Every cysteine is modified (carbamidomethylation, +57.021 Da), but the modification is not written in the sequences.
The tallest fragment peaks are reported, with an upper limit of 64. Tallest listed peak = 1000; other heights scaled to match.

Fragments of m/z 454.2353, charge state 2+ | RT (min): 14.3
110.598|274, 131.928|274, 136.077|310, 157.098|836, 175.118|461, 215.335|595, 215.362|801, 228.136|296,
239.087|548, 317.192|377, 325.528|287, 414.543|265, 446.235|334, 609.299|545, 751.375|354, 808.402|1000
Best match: VGAAYEAAR
Probability: 0.99
Modifications: none
Molecular formula: C39H62N12O13
Monoisotopic mass: 906.4559 Da
Error: +0.1 ppm
Intensity explained: 60%
Bond coverage: 7 of 8
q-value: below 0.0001
Protein match: Glutamyl-tRNA(Gln) amidotransferase subunit A (gatA, P9WQA1)
Location: 479-487
Order taken from the database: none
Explained peaks:
110.598|274 unassigned, 131.928|274 unassigned, 136.077|310 imm(Y), 157.098|836 b2, 175.118|461 y1, 215.335|595 unassigned, 215.362|801 unassigned, 228.136|296 b3,
239.087|548 unassigned, 317.192|377 y3, 325.528|287 unassigned, 414.543|265 unassigned, 446.235|334 y4, 609.299|545 y5, 751.375|354 y7, 808.402|1000 y8

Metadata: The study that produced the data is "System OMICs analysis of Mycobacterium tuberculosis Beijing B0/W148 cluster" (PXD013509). Sample from Mycobacterium tuberculosis. Sample conditions: material: cells; medium: Middlebrook 7H9 with OADC; extract: whole-cell lysate, in-gel trypsin digest. Peptides were produced with trypsin as the protease. The instrument used was Q Exactive.